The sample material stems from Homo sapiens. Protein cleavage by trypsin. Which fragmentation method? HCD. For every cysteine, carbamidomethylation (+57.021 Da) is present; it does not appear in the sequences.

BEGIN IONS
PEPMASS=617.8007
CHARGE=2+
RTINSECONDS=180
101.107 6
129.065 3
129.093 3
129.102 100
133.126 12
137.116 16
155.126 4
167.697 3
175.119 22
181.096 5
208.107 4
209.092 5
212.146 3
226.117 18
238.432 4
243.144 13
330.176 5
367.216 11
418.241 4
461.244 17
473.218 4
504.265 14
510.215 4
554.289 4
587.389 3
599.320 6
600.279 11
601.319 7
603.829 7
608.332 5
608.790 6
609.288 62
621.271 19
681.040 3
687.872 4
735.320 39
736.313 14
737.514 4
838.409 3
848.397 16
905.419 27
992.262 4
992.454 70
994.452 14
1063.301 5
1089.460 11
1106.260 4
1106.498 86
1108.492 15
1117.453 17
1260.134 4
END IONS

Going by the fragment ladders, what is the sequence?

For precursor m/z 617.8007 and charge 2+: neutral mass 1233.587 Da.

y-ion series, C-terminus onward, starting at 19.018 (water plus a proton):
y1 175.119: +156.101 = R
y? 461.244: +286.125 = a gap, not read here
y? 621.271: +160.027 = C(+57.02)
y? 735.320: +114.049 = N
y? 848.397: +113.077 = L/I
y? 905.419: +57.022 = G
y? 992.454: +87.035 = S
y? 1106.498: +114.044 = N
Last y ion to MH+: 128.10 = K

Stepping through the b ions from the N-terminus, beginning from a proton (1.007):
b2 243.144: +242.137 = possibly E + L/I, or K + N (order not shown)
b3 330.176: +87.032 = S

Combined: KNSGLNC[286.125 Da]R. These steps give only the mass of each gap. Read L as L or I.

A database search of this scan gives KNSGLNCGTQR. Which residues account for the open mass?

286.125 = GTQ (calculated 286.128)
The whole peptide comes to 1233.588 Da, against 1233.587 measured.

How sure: very strong
Peaks accounted for: {"a1": 101.107, "y1": 175.119, "b2-NH3": 226.117, "b2": 243.144, "b3": 330.176, "y4": 461.244, "precursor-H2O^2": 608.790, "precursor-NH3^2": 609.288, "y5": 621.271, "y6": 735.320, "y7": 848.397, "y8": 905.419, "y9": 992.454, "y10-NH3": 1089.460, "y10": 1106.498}